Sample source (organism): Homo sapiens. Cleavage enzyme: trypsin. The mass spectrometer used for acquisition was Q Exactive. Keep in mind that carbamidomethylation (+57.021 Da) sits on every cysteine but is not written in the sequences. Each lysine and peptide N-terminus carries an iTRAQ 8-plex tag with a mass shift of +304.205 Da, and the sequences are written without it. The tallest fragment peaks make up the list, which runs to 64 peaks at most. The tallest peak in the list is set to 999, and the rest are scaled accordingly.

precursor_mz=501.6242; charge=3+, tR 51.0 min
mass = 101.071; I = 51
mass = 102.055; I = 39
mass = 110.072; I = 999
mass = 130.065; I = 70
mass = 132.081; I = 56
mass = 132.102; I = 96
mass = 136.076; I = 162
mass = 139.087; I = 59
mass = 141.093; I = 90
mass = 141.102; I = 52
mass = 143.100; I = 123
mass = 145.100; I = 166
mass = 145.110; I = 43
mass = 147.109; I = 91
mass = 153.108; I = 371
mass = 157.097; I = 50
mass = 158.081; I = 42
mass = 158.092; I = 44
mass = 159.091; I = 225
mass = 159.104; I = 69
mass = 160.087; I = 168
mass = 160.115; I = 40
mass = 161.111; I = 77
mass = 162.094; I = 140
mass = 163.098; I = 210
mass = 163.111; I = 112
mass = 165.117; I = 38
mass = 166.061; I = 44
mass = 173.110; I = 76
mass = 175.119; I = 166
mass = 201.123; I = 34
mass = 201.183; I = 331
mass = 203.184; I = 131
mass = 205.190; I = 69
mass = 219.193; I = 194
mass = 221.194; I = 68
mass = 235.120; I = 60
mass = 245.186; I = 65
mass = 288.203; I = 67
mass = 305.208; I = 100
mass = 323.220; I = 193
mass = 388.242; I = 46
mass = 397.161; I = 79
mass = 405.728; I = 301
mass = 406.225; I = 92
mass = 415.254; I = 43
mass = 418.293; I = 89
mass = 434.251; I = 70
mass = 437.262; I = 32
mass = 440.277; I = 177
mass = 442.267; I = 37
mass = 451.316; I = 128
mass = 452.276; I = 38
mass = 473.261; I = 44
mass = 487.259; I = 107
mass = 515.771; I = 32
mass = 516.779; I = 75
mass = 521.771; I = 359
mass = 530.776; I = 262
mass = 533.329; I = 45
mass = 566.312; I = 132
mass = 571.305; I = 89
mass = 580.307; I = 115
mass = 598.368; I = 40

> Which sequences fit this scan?
RHPDYSVVLL
Posterior probability: 0.99
Not ruled out: none in contention

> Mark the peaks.
y1: 132.102
y2: 245.186
b2: 598.368
b4(2+): 405.728
b5(2+): 487.259
b6(2+): 530.776
b7(2+): 580.307
b6-18(2+): 521.771
b7-18(2+): 571.305
immonium H: 110.072
immonium Y: 136.076

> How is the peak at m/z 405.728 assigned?
Ion: b4(2+). m/z: 405.728. Corresponds to the first 4 residues (RHPD), charge 2+.

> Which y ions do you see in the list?
y1 and y2.